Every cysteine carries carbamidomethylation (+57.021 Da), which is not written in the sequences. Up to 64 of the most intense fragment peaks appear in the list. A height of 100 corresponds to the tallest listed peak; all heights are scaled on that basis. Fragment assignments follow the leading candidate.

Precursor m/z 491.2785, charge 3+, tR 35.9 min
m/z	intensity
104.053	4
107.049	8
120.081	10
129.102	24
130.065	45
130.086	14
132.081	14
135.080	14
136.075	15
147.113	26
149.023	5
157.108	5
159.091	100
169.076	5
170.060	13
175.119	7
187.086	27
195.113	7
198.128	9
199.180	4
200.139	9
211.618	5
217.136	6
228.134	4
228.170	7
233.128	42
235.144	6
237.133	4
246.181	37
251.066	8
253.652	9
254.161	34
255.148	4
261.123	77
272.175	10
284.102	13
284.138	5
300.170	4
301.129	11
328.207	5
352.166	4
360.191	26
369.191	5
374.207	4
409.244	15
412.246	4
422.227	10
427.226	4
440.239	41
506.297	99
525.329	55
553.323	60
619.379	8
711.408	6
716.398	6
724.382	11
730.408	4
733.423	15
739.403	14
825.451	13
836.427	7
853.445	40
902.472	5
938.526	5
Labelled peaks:
m/z 129.10: y1-18
m/z 130.09: y1-17
m/z 136.08: immonium Y
m/z 147.11: y1
m/z 159.09: immonium W
m/z 200.14: NI-28 internal
m/z 211.62: b3-18^2
m/z 228.13: NI internal
m/z 228.17: y2-18
m/z 233.13: PY-28 internal
m/z 237.13: b2-17
m/z 246.18: y2
m/z 253.65: y4^2
m/z 254.16: b2
m/z 261.12: PY internal
m/z 272.18: WI-28 internal
m/z 284.14: PW internal
m/z 300.17: WI internal
m/z 301.13: WN internal
m/z 360.19: PYV internal
m/z 374.21: IPY internal
m/z 409.24: y3
m/z 412.25: a3
m/z 422.23: b3-18
m/z 427.23: b6^2
m/z 440.24: b3
m/z 506.30: y4
m/z 525.33: a4
m/z 553.32: b4
m/z 619.38: y5
m/z 711.41: a5
m/z 716.40: y6-17
m/z 733.42: y6
m/z 739.40: b5
m/z 825.45: a6
m/z 853.45: b6
m/z 902.47: y7-17
Interpretation: RPWIWNIPYVK 0.99
Mods: none; Theoretical neutral mass: 1470.8136 Da; Share of listed intensity explained: 77%; Bonds covered: 9 of 10; Source protein: Tyrosyl-DNA phosphodiesterase 1 (TDP1, Q9NUW8); Location: 586-596; Organism: Homo sapiens; Measured neutral mass: 1470.814 Da; Residues the ladder does not order: R1-P2

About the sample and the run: The sample under study is from Homo sapiens. The proteins underwent trypsin digestion. The spectra come from Q Exactive, and fragmentation was by HCD.